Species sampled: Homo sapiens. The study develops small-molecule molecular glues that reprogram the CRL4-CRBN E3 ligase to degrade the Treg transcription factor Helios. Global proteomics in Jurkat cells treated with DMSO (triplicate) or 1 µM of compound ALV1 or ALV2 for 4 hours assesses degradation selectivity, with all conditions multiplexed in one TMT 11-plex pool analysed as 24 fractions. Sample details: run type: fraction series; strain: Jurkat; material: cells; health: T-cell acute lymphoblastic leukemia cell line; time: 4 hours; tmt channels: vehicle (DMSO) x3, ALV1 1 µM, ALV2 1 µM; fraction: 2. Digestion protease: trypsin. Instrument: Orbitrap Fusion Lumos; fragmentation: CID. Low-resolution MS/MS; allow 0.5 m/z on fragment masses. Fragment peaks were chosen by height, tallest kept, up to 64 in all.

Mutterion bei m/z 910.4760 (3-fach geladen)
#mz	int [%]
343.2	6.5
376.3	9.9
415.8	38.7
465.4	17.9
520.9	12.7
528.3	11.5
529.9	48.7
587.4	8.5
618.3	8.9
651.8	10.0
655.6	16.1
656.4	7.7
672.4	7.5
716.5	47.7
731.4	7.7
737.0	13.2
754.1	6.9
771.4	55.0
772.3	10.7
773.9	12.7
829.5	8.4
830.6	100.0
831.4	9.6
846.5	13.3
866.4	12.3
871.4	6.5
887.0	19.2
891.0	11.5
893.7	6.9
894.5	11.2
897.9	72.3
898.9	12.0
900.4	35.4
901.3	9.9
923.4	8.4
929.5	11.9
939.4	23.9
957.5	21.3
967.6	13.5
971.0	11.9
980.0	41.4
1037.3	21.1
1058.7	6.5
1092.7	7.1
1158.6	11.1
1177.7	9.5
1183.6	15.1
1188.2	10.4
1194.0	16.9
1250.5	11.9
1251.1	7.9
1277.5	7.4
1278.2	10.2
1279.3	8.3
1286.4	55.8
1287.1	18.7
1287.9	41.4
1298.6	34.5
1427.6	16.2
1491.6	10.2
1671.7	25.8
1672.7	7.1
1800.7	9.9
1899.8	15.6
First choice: (+229.16)-LANQDEGPEDEEDEVPK(+229.16)K(+229.16), very high, 99%
Mods: a TMT 6/10/11-plex tag on the N-terminus, a TMT 6/10/11-plex tag on K17 and a TMT 6/10/11-plex tag on K18 | Theoretical neutral mass: 2728.4012 Da | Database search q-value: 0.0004 | From protein: Coiled-coil and C2 domain-containing protein 1A (CC2D1A, Q6P1N0) | Residues: 435-452 | Organism: Homo sapiens | Neutral mass: 2728.406 Da
Assignments: b1 (343.2), y1 (376.3), y3++ (415.8), y4++ (465.4), b3 (528.3), y5++ (529.9), y6++ (587.4), y7++ (651.8), b4 (656.4), y8++ or y2-NH3 (716.5), b5 (771.4), b5 iso1 (772.3), y9++ (773.9), y10-H2O++ (829.5), y3 (830.6), y3 iso1 (831.4), y11++ (887.0), b6 (900.4), b6 iso1 (901.3), y4 or a7 (929.5), b7-H2O (939.4), b7 (957.5), y13-H2O++ (971.0), y13++ (980.0), y5 (1058.7), y15-H2O++ (1092.7), y16++ (1158.6), b17++ (1177.7), b9 (1183.6), y17++ (1194.0), b10 (1298.6), b11 (1427.6), b13 (1671.7), b13 iso1 (1672.7), b14 (1800.7), b15 (1899.8)